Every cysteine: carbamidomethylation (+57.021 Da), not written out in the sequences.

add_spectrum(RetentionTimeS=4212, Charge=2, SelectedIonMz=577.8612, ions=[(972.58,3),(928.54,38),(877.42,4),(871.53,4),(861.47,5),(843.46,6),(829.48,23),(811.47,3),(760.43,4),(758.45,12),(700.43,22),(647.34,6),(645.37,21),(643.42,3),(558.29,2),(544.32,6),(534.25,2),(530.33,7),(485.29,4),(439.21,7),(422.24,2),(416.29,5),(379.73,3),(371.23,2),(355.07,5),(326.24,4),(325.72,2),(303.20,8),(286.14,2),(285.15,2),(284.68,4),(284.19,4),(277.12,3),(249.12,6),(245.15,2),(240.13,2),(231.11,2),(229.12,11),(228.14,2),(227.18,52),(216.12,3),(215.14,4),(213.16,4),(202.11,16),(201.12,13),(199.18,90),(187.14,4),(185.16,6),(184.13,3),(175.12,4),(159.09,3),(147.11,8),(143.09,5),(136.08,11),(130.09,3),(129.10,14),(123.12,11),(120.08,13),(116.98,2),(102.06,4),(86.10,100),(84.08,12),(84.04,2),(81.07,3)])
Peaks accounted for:
147.11	y1 +K
303.20	y3 +GV
416.29	y4 +I
530.33	y5 +N
643.42	y6 +I
700.43	y7 +G
829.48	y8 +E
928.54	y9 +V
227.18	b2 +LI
326.24	b3 +V
129.10	y1-H2O
130.09	y1-NH3
811.47	y8-H2O
199.18	a2
185.16	internal-IV-CO
201.12	internal-VE-CO
213.16	internal-IV
229.12	internal-VE
286.14	internal-VEG
84.04	E-H2O immonium
84.08	K-NH3 immonium
86.10	L/I immonium
102.06	E immonium
Best candidate: LIVEGINIGVK (99%)
Modified residues: none
Mass error: +0.7 ppm
Matched intensity: 67%
Backbone bonds with an ion: 8 of 10
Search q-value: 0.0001
Source protein: Large ribosomal subunit protein uL24c (rpl24, D1J741)
Position in protein: 43-53
Species: Ectocarpus siliculosus
Observed mass: 1153.708 Da

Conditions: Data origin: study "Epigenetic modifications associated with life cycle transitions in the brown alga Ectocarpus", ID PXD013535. The sample derives from Ectocarpus siliculosus. Experimental condition: strain: Ec32; material: histones from isolated nuclei; extract: acid-extracted histones, SDS-PAGE gel band, protease digest. For digestion, trypsin was used. Instrument and fragmentation method: Q Exactive HF-X, HCD.